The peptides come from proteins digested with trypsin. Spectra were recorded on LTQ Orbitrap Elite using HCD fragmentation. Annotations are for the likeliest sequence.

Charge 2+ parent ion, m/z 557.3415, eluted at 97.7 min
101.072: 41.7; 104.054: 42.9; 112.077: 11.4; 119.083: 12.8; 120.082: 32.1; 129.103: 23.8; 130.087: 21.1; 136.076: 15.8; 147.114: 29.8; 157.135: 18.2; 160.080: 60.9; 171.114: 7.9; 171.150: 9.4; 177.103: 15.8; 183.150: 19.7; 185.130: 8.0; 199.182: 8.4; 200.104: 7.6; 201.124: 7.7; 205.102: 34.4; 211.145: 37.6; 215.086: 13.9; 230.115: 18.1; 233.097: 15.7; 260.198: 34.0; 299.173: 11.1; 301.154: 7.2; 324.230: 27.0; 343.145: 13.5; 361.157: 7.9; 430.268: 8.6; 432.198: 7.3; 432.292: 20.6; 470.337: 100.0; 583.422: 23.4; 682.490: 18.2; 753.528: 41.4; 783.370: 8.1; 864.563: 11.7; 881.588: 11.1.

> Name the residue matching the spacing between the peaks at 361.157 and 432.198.
With a residue mass of 71.037, alanine (A) matches the gap of 71.041.

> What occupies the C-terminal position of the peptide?
Lysine, symbol K.

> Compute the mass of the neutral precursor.
M = (m/z − 1.00728) × 2 = 1112.668 Da.

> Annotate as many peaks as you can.
y1 (147.114) | y2 (260.198) | y4 (470.337) | y5 (583.422) | y6 (682.490) | y7 (753.528) | y8 (881.588) | b2 (233.097) | b3 (361.157) | b4 (432.198) | y1-H2O (129.103) | y1-NH3 (130.087) | y8-NH3 (864.563) | b2-H2O (215.086) | b3-H2O (343.145) | a2 (205.102) | internal-AV (171.114) | internal-LP-CO (183.150) | internal-QA (200.104) | internal-LP (211.145) | internal-TQ (230.115) | internal-QAV (299.173) | internal-TQA (301.154) | internal-LPL (324.230) | Q immonium (101.072) | M immonium (104.054)

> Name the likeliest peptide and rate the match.
MTQAVLPLLK, 0.99

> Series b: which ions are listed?
b2, b3 and b4.

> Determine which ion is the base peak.
What appears at m/z 470.337 is y4, namely the last 4 residues (PLLK), charge 1+.

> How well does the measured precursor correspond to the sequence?
Calc. m/z 557.3387, error +5.1 ppm.

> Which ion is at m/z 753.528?
m/z 753.528 represents y7, namely the last 7 residues (AVLPLLK), charge 1+.